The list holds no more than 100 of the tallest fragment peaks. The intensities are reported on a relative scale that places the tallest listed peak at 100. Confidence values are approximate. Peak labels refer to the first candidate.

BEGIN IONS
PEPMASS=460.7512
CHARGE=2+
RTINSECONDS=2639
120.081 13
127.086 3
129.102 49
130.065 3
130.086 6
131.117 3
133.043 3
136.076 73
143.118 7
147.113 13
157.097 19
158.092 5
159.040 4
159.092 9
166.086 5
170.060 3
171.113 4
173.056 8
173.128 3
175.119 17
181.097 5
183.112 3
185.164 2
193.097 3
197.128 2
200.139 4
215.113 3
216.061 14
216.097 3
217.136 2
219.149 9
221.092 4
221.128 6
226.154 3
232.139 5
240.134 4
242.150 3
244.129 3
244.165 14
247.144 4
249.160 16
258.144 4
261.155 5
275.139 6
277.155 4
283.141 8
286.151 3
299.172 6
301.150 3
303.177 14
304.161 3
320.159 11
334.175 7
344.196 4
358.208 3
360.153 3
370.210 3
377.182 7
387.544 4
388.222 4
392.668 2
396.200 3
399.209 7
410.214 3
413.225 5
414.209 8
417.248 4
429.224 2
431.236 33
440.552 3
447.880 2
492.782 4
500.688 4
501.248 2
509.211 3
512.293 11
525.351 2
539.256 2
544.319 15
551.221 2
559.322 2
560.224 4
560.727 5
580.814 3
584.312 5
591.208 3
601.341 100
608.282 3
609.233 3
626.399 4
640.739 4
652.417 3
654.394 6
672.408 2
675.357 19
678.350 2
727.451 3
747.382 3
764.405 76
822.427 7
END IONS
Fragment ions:
y1 +R 175.12
y2 +G 232.14
y3 +A 303.18
y4 +Q 431.24
y5 +L 544.32
y6 +G 601.34
y7 +Y 764.41
b1 +[Carbamyl]-L 157.10
b2 +Y 320.16
b3 +G 377.18
y1-NH3 158.09
y2-NH3 215.11
y3-NH3 286.15
y4-H2O 413.23
y4-NH3 414.21
y6-NH3 584.31
y7-NH3 747.38
a1 129.10
int GL-CO 143.12
int GL 171.11
int YG-CO 193.10
int YG 221.09
int LQ 242.15
int GLQ 299.17
int YGL 334.18
int GLQA 370.21
imm Y 136.08
Top candidate: [Carbamyl]-LYGLQAGR - 99%
Calculated mass: 919.4876 Da
Backbone bonds with an ion: 7 of 7
Protein: Actin nucleation-promoting factor WAS (WAS, P42768)
Location: 87-94
Order not fixed by the main ion series: none

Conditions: This sample is of Homo sapiens origin. Sample conditions: clinical group: histologically normal; time: adult; material: monocytes; extract: basic reversed-phase peptide fractionation; method: basic reversed-phase fractionation, LTQ Orbitrap Elite; fraction: 12. Protease used: trypsin. Fragmentation used: HCD.